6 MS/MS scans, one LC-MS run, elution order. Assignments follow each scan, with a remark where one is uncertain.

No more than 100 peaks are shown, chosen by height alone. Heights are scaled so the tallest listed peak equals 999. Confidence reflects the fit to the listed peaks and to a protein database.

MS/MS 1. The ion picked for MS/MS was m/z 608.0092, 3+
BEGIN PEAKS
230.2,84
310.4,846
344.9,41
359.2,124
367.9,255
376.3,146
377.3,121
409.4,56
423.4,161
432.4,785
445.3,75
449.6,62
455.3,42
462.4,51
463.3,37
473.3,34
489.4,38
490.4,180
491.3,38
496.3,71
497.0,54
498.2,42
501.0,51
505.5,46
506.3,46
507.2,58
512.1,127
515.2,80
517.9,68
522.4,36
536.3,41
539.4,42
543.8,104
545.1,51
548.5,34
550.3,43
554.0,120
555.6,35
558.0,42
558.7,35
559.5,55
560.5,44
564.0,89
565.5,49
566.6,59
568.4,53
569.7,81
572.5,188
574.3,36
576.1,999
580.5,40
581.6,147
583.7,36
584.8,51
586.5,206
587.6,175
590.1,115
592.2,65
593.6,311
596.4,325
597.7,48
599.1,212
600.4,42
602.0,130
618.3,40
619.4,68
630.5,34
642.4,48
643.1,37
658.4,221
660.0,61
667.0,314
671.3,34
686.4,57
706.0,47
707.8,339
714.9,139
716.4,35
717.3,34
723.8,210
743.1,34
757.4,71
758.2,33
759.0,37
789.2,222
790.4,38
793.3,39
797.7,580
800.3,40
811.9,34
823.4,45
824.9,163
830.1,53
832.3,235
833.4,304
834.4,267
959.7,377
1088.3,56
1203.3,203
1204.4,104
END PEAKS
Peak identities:
619.4,y(3)+ +SK[TMT6plex]R
310.4,y(3)++
367.9,y(4)++ +N[Deamidated]
432.4,y(5)++ +E
667.0,y(10)++
723.8,y(11)++ +L
490.4,b(2)+ +[TMT6plex]-FL
658.4,b(4)+ +PA
757.4,b(5)+ +V
959.7,b(7)+ +SD
824.9,b(11)++
593.6,b(9)-H2O++
462.4,a(2)+
559.5,a(3)+
491.3,b(2)+ iso1
Candidate sequences:
#1 [TMT6plex]-FLPAVSDEN[Deamidated]SK[TMT6plex]R, probability 0.99
Precursor mass error: +1.1 ppm
Observed mass: 1821.006 Da

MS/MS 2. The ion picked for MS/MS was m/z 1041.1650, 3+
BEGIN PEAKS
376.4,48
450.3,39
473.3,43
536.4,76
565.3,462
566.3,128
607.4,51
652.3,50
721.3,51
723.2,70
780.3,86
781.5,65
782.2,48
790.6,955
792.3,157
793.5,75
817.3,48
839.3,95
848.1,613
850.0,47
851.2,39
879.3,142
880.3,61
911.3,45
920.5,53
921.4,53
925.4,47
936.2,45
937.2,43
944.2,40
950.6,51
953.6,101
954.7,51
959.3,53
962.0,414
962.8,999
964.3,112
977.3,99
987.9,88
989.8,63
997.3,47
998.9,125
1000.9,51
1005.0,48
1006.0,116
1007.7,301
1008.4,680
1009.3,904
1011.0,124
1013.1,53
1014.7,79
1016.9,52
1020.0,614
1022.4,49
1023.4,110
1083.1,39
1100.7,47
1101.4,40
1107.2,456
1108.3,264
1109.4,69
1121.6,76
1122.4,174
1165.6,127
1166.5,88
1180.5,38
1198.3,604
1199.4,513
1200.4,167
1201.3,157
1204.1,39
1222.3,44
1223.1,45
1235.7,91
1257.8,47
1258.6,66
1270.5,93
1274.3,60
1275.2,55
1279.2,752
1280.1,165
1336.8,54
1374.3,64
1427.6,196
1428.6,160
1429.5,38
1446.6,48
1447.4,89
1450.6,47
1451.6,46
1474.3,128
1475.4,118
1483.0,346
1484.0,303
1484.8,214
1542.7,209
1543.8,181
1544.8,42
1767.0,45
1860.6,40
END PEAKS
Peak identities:
376.4,y(1)+ +K[TMT6plex]
536.4,y(2)+ +C[Carbamidomethyl]
607.4,y(3)+ +A
721.3,y(4)+ +N
792.3,y(5)+ +A
1107.2,y(7)+ +WE
790.6,y(9)++ +K[TMT6plex]D
848.1,y(10)++ +D
962.8,y(13)++ +GGN[Deamidated]
1020.0,y(14)++ +D
1122.4,y(16)++ +GF
1235.7,y(19)++ +AGV
1279.2,y(20)++ +S
1336.8,y(21)++ +D
450.3,b(2)+ +[TMT6plex]-GY
565.3,b(3)+ +D
652.3,b(4)+ +S
723.2,b(5)+ +A
780.3,b(6)+ +G
879.3,b(7)+ +V
1198.3,b(10)+ +GFD
1427.6,b(13)+ +GGN[Deamidated]
1542.7,b(14)+ +D
950.6,b(15)++ +K[TMT6plex]
1008.4,b(16)++ +D
1165.6,b(18)++ +WE
953.6,y(13)-H2O++
1011.0,y(14)-H2O++
1180.5,b(10)-H2O+
998.9,b(16)-H2O++
1270.5,y(20)-H2O++ or y(20)-NH3++
566.3,b(3)+ iso1
880.3,b(7)+ iso1
1108.3,y(7)+ iso1
1199.4,b(10)+ iso1
1428.6,b(13)+ iso1
1543.8,b(14)+ iso1
Candidate sequences:
#1 [TMT6plex]-GYDSAGVGFDGGN[Deamidated]DK[TMT6plex]DWEANAC[Carbamidomethyl]K[TMT6plex], probability 0.95
Precursor mass error: +0.9 ppm
Observed mass: 3120.473 Da

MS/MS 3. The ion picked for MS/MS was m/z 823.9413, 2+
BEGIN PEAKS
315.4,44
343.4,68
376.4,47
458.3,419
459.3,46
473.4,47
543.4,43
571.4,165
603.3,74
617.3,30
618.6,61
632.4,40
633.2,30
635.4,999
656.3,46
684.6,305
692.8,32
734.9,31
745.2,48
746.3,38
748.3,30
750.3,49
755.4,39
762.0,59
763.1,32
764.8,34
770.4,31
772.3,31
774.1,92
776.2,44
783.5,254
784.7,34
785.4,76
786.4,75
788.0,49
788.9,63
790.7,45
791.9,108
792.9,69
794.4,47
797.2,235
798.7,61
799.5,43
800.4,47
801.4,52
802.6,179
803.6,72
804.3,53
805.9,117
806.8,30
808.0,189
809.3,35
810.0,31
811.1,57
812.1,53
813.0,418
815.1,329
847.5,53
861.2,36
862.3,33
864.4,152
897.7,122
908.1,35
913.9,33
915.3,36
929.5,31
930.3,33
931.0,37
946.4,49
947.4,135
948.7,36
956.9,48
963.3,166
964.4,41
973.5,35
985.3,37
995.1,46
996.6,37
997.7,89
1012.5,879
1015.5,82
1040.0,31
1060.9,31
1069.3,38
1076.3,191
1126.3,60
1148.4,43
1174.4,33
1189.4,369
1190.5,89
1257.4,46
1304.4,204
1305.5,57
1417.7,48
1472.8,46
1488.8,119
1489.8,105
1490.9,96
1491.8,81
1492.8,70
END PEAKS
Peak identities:
635.4,y(6)+
750.3,y(7)+ +N[Deamidated]
864.4,y(8)+ +N
963.3,y(9)+ +V
1076.3,y(10)+ +L
1189.4,y(11)+ +I
1304.4,y(12)+ +D
343.4,b(1)+ +[TMT6plex]-I
458.3,b(2)+ +D
571.4,b(3)+ +I
684.6,b(4)+ +L
783.5,b(5)+ +V
897.7,b(6)+ +N
1012.5,b(7)+ +N[Deamidated]
1472.8,b(12)+
617.3,y(6)-H2O+
946.4,y(9)-NH3+
543.4,a(3)+
755.4,a(5)+
815.1,parent-H2O++
459.3,b(2)+ iso1
784.7,b(5)+ iso1
964.4,y(9)+ iso1
1190.5,y(11)+ iso1
1305.5,y(12)+ iso1
Candidate sequences:
#1 [TMT6plex]-IDILVNN[Deamidated]GGMSQR, probability 0.99
Precursor mass error: +1.2 ppm
Observed mass: 1645.868 Da

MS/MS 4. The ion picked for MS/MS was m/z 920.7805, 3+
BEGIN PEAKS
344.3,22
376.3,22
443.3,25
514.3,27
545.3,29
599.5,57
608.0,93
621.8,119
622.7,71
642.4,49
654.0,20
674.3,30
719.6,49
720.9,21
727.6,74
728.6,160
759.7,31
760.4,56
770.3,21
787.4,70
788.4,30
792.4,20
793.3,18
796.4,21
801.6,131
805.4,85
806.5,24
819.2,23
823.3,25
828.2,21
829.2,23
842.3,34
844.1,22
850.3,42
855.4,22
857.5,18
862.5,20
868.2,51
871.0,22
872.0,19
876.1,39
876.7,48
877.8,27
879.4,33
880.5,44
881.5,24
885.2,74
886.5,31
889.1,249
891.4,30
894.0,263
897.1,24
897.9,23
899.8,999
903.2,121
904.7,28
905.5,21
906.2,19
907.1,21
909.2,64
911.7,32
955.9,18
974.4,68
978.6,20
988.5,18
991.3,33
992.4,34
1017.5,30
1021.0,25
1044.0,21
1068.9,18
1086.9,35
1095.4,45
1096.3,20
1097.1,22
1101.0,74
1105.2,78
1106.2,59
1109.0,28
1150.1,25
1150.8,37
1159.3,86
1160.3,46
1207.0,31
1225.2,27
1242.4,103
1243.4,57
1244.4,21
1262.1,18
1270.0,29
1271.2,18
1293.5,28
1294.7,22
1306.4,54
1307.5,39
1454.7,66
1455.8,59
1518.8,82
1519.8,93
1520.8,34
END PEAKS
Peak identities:
545.3,y(4)+
674.3,y(5)+ +E
1306.4,y(10)+
1518.8,y(12)+ +PD
443.3,b(2)+ +[TMT6plex]-NV
514.3,b(3)+ +A
642.4,b(4)+ +Q
805.4,b(5)+ +Y
1242.4,b(9)+
621.8,b(9)++
1454.7,b(11)+ +PD
801.6,b(12)++ +F
1044.0,b(16)++
1293.5,b(20)++
903.2,b(6)-NH3+
974.4,b(7)-NH3+
1159.3,y(9)+ or y(19)++
806.5,b(5)+ iso1
1243.4,b(9)+ iso1
1307.5,y(10)+ iso1
1455.8,b(11)+ iso1
1519.8,y(12)+ iso1
Candidate sequences:
#1 [TMT6plex]-NVAQYN[Deamidated]ANHPDFPM[Oxidation]QIEQLER, probability 0.70
#2 [TMT6plex]-NVAQYN[Deamidated]ANHPDFP[Oxidation]MQIEQLER, probability 0.10
#3 [TMT6plex]-NVAQYNAN[Deamidated]HPDFPM[Oxidation]QIEQLER, probability 0.10
The site of the modification is ambiguous.
Observed mass: 2759.320 Da

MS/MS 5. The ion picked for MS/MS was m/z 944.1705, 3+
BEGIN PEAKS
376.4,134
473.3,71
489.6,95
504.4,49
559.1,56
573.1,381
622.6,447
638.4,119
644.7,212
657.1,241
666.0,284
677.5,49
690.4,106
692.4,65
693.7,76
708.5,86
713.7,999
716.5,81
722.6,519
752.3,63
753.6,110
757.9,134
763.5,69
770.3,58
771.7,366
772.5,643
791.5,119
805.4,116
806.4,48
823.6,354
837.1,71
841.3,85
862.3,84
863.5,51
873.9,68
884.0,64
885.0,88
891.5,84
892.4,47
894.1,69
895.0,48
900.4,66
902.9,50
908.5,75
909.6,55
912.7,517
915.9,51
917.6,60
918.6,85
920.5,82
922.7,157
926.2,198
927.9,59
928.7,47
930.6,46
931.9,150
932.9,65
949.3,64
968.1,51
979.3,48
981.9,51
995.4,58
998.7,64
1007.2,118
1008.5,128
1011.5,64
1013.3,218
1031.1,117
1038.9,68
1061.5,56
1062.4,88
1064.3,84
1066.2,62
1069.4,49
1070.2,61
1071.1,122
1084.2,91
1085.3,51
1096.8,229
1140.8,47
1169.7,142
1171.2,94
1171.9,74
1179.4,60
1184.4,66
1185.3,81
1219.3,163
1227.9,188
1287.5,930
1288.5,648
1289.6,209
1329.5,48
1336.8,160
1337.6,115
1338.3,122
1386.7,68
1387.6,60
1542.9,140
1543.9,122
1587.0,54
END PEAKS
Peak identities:
376.4,y(1)+ +K[TMT6plex]
504.4,y(2)+ +Q
690.4,y(4)+ +GE
791.5,y(5)+ +T
862.3,y(6)+ +A
1287.5,y(10)+
644.7,y(10)++
1386.7,y(11)+ +V
1587.0,y(13)+ +SL
473.3,b(2)+ +[TMT6plex]-EN
1008.5,b(6)+
573.1,b(7)++ +H
622.6,b(8)++ +V
722.6,b(10)++ +SL
772.5,b(11)++ +V
885.0,b(13)++ +PQ
1071.1,b(17)++
1219.3,b(20)-H2O++
1062.4,y(8)+ or b(17)-H2O++
1227.9,b(20)++ or y(20)-H2O++
1288.5,y(10)+ iso1
1387.6,y(11)+ iso1
Candidate sequences:
#1 [TMT6plex]-ENFC[Carbamidomethyl]N[Deamidated]IHVSLVPQLSATGEQK[TMT6plex], probability 0.70
#2 [TMT6plex]-EN[Deamidated]FC[Carbamidomethyl]NIHVSLVPQLSATGEQK[TMT6plex], probability 0.15
The site of the modification is ambiguous.
Observed mass: 2829.490 Da

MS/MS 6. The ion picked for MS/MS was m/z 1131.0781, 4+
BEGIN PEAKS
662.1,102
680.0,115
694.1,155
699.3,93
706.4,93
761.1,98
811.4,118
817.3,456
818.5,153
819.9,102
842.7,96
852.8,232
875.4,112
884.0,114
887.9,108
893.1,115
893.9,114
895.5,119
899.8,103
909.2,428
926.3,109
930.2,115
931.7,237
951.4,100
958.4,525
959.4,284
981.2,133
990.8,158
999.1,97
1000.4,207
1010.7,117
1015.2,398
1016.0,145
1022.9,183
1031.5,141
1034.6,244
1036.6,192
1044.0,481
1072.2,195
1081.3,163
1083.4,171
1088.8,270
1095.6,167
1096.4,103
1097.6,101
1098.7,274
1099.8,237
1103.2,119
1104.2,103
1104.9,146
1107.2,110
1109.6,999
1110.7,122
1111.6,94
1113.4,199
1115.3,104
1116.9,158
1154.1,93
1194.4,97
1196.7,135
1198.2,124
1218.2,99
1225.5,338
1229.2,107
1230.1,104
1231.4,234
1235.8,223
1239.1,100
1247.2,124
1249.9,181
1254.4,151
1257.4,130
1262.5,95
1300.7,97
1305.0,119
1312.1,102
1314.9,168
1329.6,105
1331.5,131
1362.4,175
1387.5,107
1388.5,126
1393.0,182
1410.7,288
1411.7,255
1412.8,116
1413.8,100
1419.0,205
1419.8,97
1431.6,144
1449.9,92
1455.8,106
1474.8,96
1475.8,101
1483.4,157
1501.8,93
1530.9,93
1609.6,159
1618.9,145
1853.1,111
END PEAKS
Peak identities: -
Candidate sequences: no peptide assigned
Observed mass: 4520.283 Da

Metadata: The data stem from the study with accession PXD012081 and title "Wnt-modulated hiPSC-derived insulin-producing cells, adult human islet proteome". Derived from Homo sapiens. The sample: run type: fraction series; material: hiPSC-derived pancreatic endocrine cells and adult pancreatic islets (mixed in TMT pool); extract: basic pH reversed-phase peptide fraction. Enzyme: trypsin. Measured on Orbitrap Fusion (CID). Fragment m/z values are accurate only to about 0.5.